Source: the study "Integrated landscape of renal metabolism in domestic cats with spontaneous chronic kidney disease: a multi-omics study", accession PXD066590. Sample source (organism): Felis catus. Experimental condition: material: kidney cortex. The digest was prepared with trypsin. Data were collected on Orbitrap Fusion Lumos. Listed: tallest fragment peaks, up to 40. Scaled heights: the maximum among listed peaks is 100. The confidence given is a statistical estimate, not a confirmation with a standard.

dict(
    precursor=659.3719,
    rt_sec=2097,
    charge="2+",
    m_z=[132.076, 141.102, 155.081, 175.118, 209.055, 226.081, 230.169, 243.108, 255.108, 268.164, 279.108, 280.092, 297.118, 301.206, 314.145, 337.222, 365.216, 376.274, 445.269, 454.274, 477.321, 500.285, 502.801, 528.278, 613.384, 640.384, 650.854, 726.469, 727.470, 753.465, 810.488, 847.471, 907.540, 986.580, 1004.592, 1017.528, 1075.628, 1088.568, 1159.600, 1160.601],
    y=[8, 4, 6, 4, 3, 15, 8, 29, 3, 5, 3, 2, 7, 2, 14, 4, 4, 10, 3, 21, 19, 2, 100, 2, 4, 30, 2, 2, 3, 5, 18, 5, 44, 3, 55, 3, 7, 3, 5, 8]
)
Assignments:
- 376.27: y(1)
- 477.32: y(2)
- 640.38: y(3)
- 753.47: y(4)
- 810.49: y(5)
- 907.54: y(6)
- 454.27: y(6)^2
- 1004.59: y(7)
- 502.80: y(7)^2
- 1075.63: y(8)
- 243.11: b(2)
- 314.15: b(3)
- 445.27: y(6)-H2O^2
- 986.58: y(7)-H2O
- 226.08: b(2)-NH3
- 297.12: b(3)-NH3
- 650.85: parent-NH3^2
- 155.08: int. PG
- 268.16: int. PGL
- 365.22: int. PPGL
- 528.28: int. PPGLY
- 230.17: tag ion
Proposed peptide: NQAPPGLYTK(tmt), 99%
Mods: a TMT 6/10/11-plex tag on K10 | Chemical formula: C57[13C]4H97N14[15N]O17 | Mass error: +0.1 ppm | Share of listed intensity explained: 86% | Backbone bonds with an ion: 8 of 9 | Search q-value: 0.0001 | Protein match: argininosuccinate synthase (ASS1, A0ABI7Y4R5) | Organism: Felis catus | Precursor neutral mass: 1316.729 Da